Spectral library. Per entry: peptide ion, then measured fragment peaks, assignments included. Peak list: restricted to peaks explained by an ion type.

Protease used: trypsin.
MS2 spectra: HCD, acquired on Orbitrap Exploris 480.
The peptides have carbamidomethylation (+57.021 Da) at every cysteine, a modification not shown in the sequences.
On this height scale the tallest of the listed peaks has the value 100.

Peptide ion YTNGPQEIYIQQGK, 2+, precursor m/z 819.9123
- 101.071 : 18 = imm Q
- 102.055 : 22 = imm E
- 129.103 : 49 = y1-H2O
- 136.076 : 100 = imm Y
- 147.113 : 12 = y1
- 204.135 : 40 = y2
- 216.099 : 10 = internal TN
- 226.119 : 16 = internal PQ
- 237.124 : 28 = a2
- 247.108 : 13 = b2-H2O
- 265.119 : 23 = b2
- 314.183 : 9 = y3-H2O
- 315.167 : 14 = y3-NH3
- 332.194 : 33 = y3
- 361.151 : 14 = b3-H2O
- 436.182 : 13 = b4
- 442.244 : 15 = y4-H2O
- 443.225 : 23 = y4-NH3
- 460.252 : 43 = y4
- 573.337 : 36 = y5
- 593.815 : 9 = y10-NH3 2+
- 602.324 : 47 = y10 2+
- 630.839 : 11 = y11 2+
- 687.854 : 17 = y12 2+
- 719.368 : 9 = y6-NH3
- 736.401 : 92 = y6
- 811.394 : 25 = precursor-NH3 2+
- 849.483 : 52 = y7
- 886.401 : 11 = b8-NH3
- 903.421 : 9 = b8
- 978.528 : 39 = y8
- 1106.591 : 12 = y9
- 1203.644 : 49 = y10
- 1260.660 : 51 = y11
- 1290.601 : 9 = b11-NH3
- 1357.678 : 10 = y12-NH3
- 1374.704 : 22 = y12
How sure: almost certain, 99%